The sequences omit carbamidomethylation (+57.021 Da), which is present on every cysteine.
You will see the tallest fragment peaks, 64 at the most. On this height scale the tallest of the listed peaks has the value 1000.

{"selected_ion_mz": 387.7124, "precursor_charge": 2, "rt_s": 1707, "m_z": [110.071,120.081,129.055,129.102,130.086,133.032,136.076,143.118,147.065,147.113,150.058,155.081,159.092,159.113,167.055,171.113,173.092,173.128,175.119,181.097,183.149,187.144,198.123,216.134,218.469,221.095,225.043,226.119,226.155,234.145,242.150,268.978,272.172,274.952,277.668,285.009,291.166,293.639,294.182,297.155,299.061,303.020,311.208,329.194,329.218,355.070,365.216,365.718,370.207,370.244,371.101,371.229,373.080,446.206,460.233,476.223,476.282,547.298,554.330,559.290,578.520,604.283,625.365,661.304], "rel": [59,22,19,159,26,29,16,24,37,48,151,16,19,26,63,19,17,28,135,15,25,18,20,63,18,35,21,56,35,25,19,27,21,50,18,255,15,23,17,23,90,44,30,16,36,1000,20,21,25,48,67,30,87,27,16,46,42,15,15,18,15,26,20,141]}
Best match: no peptide assigned
Measured neutral mass: 773.410 Da

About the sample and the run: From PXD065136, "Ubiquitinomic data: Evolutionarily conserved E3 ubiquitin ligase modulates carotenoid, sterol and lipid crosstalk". organism=Phaffia rhodozyma. Digested with trypsin. The fragmentation method was HCD, and the measurements were made on Q Exactive HF-X.